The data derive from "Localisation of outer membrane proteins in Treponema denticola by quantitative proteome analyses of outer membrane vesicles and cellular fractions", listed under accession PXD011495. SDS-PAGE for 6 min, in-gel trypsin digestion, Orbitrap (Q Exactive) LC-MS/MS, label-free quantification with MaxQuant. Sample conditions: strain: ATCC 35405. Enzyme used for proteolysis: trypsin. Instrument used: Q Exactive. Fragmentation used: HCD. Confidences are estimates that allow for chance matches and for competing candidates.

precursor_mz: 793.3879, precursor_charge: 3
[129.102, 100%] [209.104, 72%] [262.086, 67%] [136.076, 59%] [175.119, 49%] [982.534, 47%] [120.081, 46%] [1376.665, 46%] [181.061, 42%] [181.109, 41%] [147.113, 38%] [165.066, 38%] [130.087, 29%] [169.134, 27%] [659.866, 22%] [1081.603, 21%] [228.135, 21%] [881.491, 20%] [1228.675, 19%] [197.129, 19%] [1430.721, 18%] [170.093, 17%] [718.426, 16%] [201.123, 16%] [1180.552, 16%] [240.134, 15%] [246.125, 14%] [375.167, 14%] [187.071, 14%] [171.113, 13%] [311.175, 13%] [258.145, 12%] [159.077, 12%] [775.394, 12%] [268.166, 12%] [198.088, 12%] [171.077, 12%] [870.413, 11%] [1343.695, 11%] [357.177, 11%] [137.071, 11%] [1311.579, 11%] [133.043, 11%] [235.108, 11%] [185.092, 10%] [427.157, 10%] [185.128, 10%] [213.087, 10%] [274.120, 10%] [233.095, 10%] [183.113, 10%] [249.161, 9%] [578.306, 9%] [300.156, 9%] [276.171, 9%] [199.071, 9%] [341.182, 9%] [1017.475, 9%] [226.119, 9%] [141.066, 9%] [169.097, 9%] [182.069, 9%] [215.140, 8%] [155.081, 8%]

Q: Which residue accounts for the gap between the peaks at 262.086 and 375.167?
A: For a gap of 113.081, the match is leucine or isoleucine (L/I), with residue mass 113.084.

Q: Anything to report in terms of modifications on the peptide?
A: Yes. Mods: oxidation on M2.

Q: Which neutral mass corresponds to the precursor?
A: 2377.142 Da = 3 × (m/z − 1.00728).

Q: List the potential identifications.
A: NM(ox)IAATNDTSDFVTYSSQLKR
Match confidence: probable

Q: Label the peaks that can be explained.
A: 120.081: F immonium | 136.076: Y immonium | 175.119: y(1) | 198.088: b(2)-CH4SO | 262.086: b(2) | 311.175: b(3)-CH4SO | 375.167: b(3) | 718.426: y(6) | 881.491: y(7) | 982.534: y(8) | 1081.603: y(9) | 1228.675: y(10) | 1343.695: y(11) | 1430.721: y(12)

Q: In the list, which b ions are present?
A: b2 and b3.

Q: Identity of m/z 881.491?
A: That peak, m/z 881.491, is y(7): the last 7 residues (YSSQLKR), charge 1+.

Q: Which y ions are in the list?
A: y1, y6, y7, y8, y9, y10, y11 and y12.

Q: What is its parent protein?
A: Aspartate ammonia-lyase, putative (TDE_1993, Q73L72), residues 261 to 281.